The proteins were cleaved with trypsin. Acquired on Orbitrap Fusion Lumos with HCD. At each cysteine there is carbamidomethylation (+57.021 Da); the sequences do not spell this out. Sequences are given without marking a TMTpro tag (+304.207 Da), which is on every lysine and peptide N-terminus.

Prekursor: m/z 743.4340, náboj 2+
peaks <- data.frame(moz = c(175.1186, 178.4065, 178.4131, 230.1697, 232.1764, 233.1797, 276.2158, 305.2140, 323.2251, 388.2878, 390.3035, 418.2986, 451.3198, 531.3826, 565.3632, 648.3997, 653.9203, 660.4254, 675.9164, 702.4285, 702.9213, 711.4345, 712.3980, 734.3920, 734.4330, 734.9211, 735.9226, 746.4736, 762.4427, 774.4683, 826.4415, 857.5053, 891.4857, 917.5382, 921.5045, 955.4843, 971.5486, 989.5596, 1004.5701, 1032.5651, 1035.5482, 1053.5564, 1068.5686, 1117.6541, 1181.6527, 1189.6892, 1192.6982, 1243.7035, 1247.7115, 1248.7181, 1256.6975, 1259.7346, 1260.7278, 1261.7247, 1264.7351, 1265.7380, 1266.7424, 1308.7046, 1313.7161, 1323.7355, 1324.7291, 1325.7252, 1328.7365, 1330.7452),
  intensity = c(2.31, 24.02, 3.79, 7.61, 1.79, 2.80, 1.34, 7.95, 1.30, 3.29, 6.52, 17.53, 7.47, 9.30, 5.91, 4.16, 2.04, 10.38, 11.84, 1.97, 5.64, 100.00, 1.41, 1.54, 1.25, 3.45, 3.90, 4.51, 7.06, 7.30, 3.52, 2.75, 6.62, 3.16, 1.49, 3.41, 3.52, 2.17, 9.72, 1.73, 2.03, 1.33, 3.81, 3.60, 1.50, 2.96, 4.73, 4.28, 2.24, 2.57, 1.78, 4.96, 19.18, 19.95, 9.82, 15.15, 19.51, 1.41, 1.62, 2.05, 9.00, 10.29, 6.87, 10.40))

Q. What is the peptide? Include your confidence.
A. LLENM[Oxidation]NK (prob. 99%)

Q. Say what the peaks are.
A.
451.3198 y1
565.3632 y2
712.3980 y3
826.4415 y4
955.4843 y5
1068.5686 y6
418.2986 b1
531.3826 b2
660.4254 b3
774.4683 b4
921.5045 b5
1035.5482 b6
648.3997 y3-64
762.4427 y4-64
891.4857 y5-64
1004.5701 y6-64
857.5053 b5-64
971.5486 b6-64
390.3035 a1
746.4736 a4
711.4345 precursor-64^2+
734.4330 precursor-18^2+
734.9211 precursor-17^2+
305.2140 cleaved tag

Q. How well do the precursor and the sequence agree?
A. m/z calculated: 743.4332. Resulting error: +1.1 ppm.

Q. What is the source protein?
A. Biogenesis of lysosome-related organelles complex 1 subunit 2 (BLOC1S2, Q6QNY1), residues 65 to 71.

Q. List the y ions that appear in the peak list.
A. y1, y2, y3, y4, y5 and y6.